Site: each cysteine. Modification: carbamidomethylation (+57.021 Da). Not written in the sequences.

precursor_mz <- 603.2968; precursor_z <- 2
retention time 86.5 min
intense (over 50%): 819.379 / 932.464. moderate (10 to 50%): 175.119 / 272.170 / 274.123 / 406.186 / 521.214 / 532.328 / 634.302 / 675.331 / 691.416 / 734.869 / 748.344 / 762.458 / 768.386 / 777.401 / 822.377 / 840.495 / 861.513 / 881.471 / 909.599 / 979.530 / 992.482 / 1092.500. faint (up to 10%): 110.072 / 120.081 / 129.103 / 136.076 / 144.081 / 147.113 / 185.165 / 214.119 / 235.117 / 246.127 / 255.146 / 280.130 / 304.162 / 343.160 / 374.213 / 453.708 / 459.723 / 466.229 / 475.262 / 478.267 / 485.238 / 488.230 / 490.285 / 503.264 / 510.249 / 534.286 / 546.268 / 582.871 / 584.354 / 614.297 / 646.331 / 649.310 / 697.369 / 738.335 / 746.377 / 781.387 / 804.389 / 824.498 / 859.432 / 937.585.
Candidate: LCLANLDACR (high)
Modifications: only the fixed ones | Molecular formula: C48H84N16O16S2 | Calculated mass: 1204.5693 Da | Precursor mass error: +8.1 ppm | Intensity explained: 41% | Measured neutral mass: 1204.579 Da | Order not fixed by the main ion series: A8-C9
Fragment annotation:
y1: 175.119
a2: 246.127
b2: 274.123
int. NLD: 343.160
y3: 406.186
y4: 521.214
y5: 634.302
y6: 748.344
y7: 819.379
y8: 932.464
y9: 1092.500

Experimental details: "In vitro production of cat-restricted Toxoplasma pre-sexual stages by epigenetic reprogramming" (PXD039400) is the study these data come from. Species listed for the study: Homo sapiens and Toxoplasma gondii RH. Sample conditions: strain: RH AP2XII-1 mAID / AP2XI-2 mAID; material: infected human foreskin fibroblast cells; genotype: AP2XII-1 and AP2XI-2 conditional double knockdown (auxin-inducible degron); treatment: indole-3-acetic acid (AP2 depletion); time: 48 h; medium: DMEM with 10% fetal bovine serum. Proteins were subjected to digestion with trypsin. The instrument in this experiment was Q Exactive HF.